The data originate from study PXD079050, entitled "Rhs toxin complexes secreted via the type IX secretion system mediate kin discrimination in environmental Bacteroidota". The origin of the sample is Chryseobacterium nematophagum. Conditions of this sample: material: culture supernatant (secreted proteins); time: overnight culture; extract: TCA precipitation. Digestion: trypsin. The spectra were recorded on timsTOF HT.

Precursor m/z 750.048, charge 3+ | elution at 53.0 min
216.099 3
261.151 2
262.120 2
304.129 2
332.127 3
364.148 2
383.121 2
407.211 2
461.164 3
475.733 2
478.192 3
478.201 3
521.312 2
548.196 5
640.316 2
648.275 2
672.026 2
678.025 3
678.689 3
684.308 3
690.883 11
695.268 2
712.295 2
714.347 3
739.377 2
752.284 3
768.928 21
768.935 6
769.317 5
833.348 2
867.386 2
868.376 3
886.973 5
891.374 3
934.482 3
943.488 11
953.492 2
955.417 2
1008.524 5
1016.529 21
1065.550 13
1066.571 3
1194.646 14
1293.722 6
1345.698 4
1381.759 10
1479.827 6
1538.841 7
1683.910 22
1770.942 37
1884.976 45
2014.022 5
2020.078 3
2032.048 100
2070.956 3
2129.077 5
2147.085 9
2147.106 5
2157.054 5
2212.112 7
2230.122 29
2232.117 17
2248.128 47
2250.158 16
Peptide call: TN(+0.98)FNSFGVSVKPGLDYFLNK (confidence 90%) / TNFN(+0.98)SFGVSVKPGLDYFLNK (confidence 5%)
Elemental formula: C105H154N24O31
Monoisotopic mass: 2247.1212 Da
Explained intensity: 70%
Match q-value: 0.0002
Observed mass: 2247.122 Da
Residues whose order the peaks leave open: G13-Y16, F17-L18, N19-K20
What each peak is, taking the likeliest candidate: y18 2032.048 | p 2248.128 | y17 1884.976 | y16 1770.942 | y15 1683.910 | y18²⁺ 1016.529 | y14²⁺ 768.928 | y10 1194.646 | y19-NH3²⁺ 1065.550 | y12²⁺ 690.883 | y19 2147.085 | y11 1293.722 | y13 1479.827 | y18-H2O 2014.022 | b5-NH3 548.196 | b7 769.317 | y19-H2O 2129.077 | y18³⁺ 678.025 | b4 478.192 | b7-NH3 752.284 | b8 868.376 | b4-NH3 461.164 | y9 1066.571 | y17-NH3²⁺ 934.482 | int FN 262.120 | b6 712.295 | y2 261.151 | y4 521.312 | b6-NH3 695.268 | b12²⁺ 640.316 | b3 364.148 | b9 955.417